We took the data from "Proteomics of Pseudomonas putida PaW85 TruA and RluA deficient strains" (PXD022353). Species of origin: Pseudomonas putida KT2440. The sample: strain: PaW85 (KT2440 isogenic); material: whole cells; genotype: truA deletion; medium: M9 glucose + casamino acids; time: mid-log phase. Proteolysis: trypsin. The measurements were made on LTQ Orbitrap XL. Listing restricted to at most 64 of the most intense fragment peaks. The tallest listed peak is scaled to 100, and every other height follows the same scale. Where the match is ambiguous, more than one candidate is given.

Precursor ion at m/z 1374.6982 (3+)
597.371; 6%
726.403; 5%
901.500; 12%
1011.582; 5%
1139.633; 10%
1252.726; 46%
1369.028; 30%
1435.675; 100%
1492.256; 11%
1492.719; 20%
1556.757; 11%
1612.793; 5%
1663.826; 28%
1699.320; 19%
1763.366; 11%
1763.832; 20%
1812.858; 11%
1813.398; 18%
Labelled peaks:
597.371 b5
726.403 b6
901.500 y8
1011.582 b9
1139.633 b10
1252.726 b11
1369.028 prec-NH3³⁺
1435.675 y27²⁺
1492.256 y28²⁺
1612.793 y30²⁺
1663.826 y15-NH3
1763.366 y33²⁺
Proposed sequence: LQQKVEATLQIPGGEVVANAEHEDMYAAIDALADKLDR, low
Neutral mass: 4121.073 Da